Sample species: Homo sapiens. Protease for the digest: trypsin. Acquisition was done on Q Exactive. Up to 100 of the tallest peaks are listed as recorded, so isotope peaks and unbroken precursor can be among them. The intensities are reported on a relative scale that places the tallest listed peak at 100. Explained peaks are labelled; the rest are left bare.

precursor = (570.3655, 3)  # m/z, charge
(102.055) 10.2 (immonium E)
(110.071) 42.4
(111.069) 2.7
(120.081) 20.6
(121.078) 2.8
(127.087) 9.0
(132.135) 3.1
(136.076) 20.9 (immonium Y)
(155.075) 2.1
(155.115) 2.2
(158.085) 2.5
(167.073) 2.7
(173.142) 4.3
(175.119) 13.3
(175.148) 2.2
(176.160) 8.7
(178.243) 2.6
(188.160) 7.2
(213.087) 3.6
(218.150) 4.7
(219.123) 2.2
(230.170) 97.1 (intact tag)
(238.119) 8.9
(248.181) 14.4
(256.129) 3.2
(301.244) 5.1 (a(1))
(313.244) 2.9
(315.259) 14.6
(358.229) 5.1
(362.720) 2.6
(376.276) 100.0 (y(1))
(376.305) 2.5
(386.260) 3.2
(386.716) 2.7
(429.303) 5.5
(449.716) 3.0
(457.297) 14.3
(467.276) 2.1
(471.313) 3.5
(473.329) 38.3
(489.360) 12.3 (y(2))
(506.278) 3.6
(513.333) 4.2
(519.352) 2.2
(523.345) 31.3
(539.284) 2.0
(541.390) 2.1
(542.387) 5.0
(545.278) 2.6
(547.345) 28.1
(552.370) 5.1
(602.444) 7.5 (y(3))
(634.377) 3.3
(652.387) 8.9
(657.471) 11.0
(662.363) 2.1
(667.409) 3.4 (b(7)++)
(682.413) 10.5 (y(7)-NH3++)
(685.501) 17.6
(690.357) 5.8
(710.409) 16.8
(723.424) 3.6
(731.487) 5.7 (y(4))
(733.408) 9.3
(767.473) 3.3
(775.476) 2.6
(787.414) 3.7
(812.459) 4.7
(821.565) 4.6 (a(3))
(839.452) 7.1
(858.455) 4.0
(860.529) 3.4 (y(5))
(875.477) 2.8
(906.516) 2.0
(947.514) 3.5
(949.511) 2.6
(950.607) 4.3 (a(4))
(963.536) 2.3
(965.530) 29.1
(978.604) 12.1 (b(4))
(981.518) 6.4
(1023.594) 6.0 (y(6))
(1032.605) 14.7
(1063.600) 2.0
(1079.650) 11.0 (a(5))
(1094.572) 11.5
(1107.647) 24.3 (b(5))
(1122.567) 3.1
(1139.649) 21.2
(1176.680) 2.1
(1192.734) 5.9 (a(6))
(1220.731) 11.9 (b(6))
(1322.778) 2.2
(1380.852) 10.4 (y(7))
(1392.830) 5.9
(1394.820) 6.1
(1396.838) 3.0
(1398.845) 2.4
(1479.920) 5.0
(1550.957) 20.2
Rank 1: (tmt)-VK(tmt)YEELLK(tmt) - 99%
Modified residues: a TMT 6/10/11-plex tag on the N-terminus, a TMT 6/10/11-plex tag on K2 and a TMT 6/10/11-plex tag on K8 | Formula: C72[13C]12H140N13[15N]3O20 | Calculated monoisotopic mass: 1708.0743 Da | Precursor mass error: +0.2 ppm | Bond coverage: 7 of 7 | Precursor neutral mass: 1708.075 Da | Residues the ladder does not order: none